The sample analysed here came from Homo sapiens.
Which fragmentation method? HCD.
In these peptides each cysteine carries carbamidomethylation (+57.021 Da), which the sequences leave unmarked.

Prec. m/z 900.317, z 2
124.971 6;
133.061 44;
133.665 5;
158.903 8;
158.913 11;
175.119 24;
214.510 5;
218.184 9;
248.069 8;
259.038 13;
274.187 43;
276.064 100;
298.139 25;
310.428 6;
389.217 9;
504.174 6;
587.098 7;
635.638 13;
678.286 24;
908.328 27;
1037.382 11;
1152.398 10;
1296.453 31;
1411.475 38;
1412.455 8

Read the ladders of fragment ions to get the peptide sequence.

Since the precursor at m/z 900.317 has charge 2+, its neutral mass is 1798.619 Da.

y ions, from the C-terminus, starting at water plus a proton (19.018):
y1 175.119: +156.101 = R
y2 274.187: +99.068 = V
y3 389.217: +115.030 = D
y5 678.286: +289.069 = possibly C(+57.02) + E (order not shown)
y7 908.328: +230.042 = a gap consistent with D + D
y8 1037.382: +129.054 = E
y9 1152.398: +115.016 = D
y11 1296.453: +144.055 = possibly G + S (order not shown)
y12 1411.475: +115.022 = D
From the final y ion to the whole peptide (MH+): 388.15 = unidentified residues

b ladder from the N-terminus, baseline proton = 1.007:
b2 276.064: +275.057 = possibly C(+57.02) + D (order not shown)
b4 504.174: +228.110 = possibly D + L/I, or E + V, or M + P (order not shown)

Given the precursor mass, the b ion at 276.064 and the y ion at 1411.475 break bonds that are 113.10 apart: L/I

From these steps alone: {275.057}LD{144.055}DE{230.042}{289.069}DVR. I and L are not distinguished.

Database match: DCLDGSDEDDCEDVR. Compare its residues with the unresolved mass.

- DC(cam): calculated 275.058, observed 275.057
- GS: calculated 144.053, observed 144.055
- DD: calculated 230.054, observed 230.042
- C(cam)E: calculated 289.073, observed 289.069
The whole peptide comes to 1798.626 Da, against 1798.619 measured.

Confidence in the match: 99%
Ions assigned:
175.119 → y1
274.187 → y2
389.217 → y3
678.286 → y5
908.328 → y7
1037.382 → y8
1152.398 → y9
1296.453 → y11
1411.475 → y12
276.064 → b2
504.174 → b4
248.069 → a2